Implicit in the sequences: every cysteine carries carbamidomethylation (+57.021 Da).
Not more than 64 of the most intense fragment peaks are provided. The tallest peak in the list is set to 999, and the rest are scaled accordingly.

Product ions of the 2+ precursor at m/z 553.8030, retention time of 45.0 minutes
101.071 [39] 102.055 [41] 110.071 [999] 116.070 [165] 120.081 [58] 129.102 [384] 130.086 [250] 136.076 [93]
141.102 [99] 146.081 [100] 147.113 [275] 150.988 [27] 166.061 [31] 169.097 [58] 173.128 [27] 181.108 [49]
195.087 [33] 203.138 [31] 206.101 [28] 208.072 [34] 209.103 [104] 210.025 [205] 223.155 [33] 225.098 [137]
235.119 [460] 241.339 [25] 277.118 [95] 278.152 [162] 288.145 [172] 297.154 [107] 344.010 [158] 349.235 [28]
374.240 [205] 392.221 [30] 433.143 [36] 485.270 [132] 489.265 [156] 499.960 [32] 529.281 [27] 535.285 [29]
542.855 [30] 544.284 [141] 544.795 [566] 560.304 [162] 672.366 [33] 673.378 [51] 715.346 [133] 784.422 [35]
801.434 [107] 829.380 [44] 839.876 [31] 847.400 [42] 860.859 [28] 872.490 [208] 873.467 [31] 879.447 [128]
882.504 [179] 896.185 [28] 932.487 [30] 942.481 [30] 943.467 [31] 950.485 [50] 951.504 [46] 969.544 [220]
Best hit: HPAQLAN[Deamidated]GGLK
Posterior probability: 99%
Modifications: deamidation on N7
Molecular formula: C48H79N15O15
Mass error: +3.1 ppm
Share of listed intensity explained: 66%
Protein's organism: Homo sapiens
Neutral mass: 1105.591 Da
Identified fragments: imm(H) (110.071), precursor-H2O(2+) (544.795), b2 (235.119), y1-H2O (129.102), y1 (147.113), y1-NH3 (130.086), y10 (969.544), y9 (872.490), y4 (374.240), b3-H2O (288.145), y6 (560.304), y5 (489.265), b7-H2O (715.346), y10(2+) (485.270), int PAQ (297.154), y8 (801.434), int PA-CO (141.102), int PA (169.097), y7 (673.378), b9-H2O (829.380), b9 (847.400), imm(Q) (101.071), y8-NH3 (784.422), b10-NH3 (943.467), b10-H2O (942.481), b5-H2O (529.281)

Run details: The sample under study is from Homo sapiens. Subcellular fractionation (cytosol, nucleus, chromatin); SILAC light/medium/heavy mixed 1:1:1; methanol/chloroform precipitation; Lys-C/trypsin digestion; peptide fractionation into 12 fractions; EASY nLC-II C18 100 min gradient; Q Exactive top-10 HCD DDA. Recorded for this sample: material: cultured cells; method: SILAC triplex (light, medium, heavy), Q Exactive HCD DDA; mixed cell types: embryonic stem cells, embryonic stem cell-derived MSC, bone marrow-derived MSC; extract: cytosolic protein fraction; fraction: 7. Digest: trypsin. Fragmented using HCD.